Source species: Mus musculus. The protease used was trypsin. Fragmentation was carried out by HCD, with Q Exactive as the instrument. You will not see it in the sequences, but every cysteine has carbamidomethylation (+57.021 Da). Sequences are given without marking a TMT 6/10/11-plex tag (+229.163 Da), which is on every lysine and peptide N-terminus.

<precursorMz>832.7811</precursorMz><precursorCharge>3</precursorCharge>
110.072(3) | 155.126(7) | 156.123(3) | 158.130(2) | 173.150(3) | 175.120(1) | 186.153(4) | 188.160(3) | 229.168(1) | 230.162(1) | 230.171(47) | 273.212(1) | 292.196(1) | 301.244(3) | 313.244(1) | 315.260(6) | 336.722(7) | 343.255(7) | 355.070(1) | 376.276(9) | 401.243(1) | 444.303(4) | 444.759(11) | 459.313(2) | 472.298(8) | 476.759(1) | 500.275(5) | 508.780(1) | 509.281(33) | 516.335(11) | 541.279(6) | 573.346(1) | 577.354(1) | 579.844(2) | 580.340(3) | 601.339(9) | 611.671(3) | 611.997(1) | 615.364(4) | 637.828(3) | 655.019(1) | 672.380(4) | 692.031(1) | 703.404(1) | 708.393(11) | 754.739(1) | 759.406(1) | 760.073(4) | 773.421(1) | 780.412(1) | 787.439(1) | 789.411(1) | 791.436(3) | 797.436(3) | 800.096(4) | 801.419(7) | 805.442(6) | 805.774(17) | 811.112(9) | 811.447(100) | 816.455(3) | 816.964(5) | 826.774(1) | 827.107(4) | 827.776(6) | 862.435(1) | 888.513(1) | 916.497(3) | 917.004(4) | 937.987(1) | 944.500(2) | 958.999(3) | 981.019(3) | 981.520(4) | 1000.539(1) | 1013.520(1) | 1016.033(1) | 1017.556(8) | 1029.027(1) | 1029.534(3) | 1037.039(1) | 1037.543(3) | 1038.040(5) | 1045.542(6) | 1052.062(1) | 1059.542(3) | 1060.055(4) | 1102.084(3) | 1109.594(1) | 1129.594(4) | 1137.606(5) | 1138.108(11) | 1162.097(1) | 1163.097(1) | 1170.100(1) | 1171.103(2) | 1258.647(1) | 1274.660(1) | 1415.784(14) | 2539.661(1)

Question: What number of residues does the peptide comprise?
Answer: A total of 16 residues.

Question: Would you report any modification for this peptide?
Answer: Yes. Reportable: oxidation on M15.

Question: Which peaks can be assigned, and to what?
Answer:
- intact tag, 230.17
- a1, 315.26
- b1, 343.26
- y1, 376.28
- a2, 444.30
- y6-64^2+, 444.76
- y2-64, 459.31
- b2, 472.30
- y6^2+, 476.76
- y7-64^2+, 509.28
- y3-64, 516.34
- y7^2+, 541.28
- a3, 573.35
- b6^2+, 579.84
- y3, 580.34
- b3, 601.34
- b7^2+, 615.36
- b4, 672.38
- b9^2+, 708.39
- a5, 773.42
- b5, 801.42
- precursor-64^3+, 811.45
- precursor-18^3+, 826.77
- precursor-17^3+, 827.11
- y6-64, 888.51
- b13^2+, 959.00
- y7-64, 1017.56
- y10-64, 1274.66
- b9, 1415.78

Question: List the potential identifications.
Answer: LEEAEKAADESERGM[Oxidation]K
Confidence: secure, 99%